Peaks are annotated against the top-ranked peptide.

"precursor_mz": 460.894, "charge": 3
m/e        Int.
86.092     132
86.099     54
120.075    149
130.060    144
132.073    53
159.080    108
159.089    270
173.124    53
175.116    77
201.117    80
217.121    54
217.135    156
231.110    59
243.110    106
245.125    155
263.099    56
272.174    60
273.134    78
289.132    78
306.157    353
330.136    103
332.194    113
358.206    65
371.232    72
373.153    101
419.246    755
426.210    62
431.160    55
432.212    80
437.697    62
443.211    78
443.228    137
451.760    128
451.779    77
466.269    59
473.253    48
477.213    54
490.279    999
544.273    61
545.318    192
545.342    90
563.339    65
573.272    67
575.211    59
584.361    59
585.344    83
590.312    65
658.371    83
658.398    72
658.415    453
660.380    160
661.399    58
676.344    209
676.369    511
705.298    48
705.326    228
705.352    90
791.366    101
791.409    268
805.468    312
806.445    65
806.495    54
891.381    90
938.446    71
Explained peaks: 175.116 y1 | 306.157 y2 | 419.246 y3 | 490.279 y4 | 676.369 y5 | 938.446 y7 | 443.228 b4 | 705.326 b6 | 289.132 y2-NH3 | 473.253 y4-NH3 | 573.272 b5-NH3 | 243.110 internal-NQ | 373.153 internal-DWA | 477.213 internal-SNQF | 86.099 imm(L/I) | 159.089 imm(W)
Call: ISNQFDWALMR
Estimated probability: 0.99
Mods: none
Elemental formula: C62H93N17O17S
Bond coverage: 6 of 10
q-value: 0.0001
Species: Homo sapiens

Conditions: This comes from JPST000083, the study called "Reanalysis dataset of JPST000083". Origin (species): Homo sapiens. Conditions of this sample: strain: 414C2 induced pluripotent stem cell line; material: cells. Digest: trypsin. The instrument was TripleTOF 5600.